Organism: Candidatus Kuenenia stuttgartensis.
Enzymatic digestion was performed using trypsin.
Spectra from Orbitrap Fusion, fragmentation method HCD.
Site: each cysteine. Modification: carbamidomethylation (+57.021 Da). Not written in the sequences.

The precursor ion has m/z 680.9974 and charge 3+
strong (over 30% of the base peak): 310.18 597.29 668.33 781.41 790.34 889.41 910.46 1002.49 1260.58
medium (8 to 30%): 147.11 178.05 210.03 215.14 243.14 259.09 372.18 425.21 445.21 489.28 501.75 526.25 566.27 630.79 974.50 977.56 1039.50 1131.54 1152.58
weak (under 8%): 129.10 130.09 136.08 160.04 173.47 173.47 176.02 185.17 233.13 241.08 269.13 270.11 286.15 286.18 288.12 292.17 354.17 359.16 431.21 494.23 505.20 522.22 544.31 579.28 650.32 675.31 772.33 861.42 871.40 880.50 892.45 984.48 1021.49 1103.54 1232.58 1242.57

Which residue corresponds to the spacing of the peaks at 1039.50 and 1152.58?
The gap comes to 113.08. The residue that fits is leucine or isoleucine (L/I), residue mass 113.08.

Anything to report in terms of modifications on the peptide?
No.

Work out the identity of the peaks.
y1+ (147.11), y2+ (310.18), y3+ (425.21), y4+ (526.25), y5+ (597.29), y6+ (668.33), y7+ (781.41), y8+ (910.46), y9+ (1039.50), y10+ (1152.58), b2+ (286.15), b5+ (675.31), b6+ (790.34), b7+ (889.41), b7++ (445.21), b8+ (1002.49), b8++ (501.75), b9+ (1131.54), b9++ (566.27), b10+ (1260.58), b10++ (630.79), y1-H2O+ (129.10), y1-NH3+ (130.09), y2-H2O+ (292.17), y5-H2O+ (579.28), y6-H2O+ (650.32), y8-H2O+ (892.45), y9-H2O+ (1021.49), b2-NH3+ (269.13), b6-H2O+ (772.33), b7-H2O+ (871.40), b8-H2O+ (984.48), b10-H2O+ (1242.57), a7+ (861.42), a8+ (974.50), a9+ (1103.54), a10+ (1232.58), internal LE-CO (215.14), internal EE-H2O (241.08), internal LE (243.14), internal EE (259.09), internal ATD-H2O (270.11), internal ATD (288.12), internal LEE-H2O (354.17), internal AATD (359.16), internal LEE (372.18), internal PYED (505.20), imm Y (136.08)

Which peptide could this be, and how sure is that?
ERPYEDVLEELAATDYK (0.99)

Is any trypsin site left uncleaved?
There are none.

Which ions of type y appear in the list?
y1, y2, y3, y4, y5, y6, y7, y8, y9 and y10.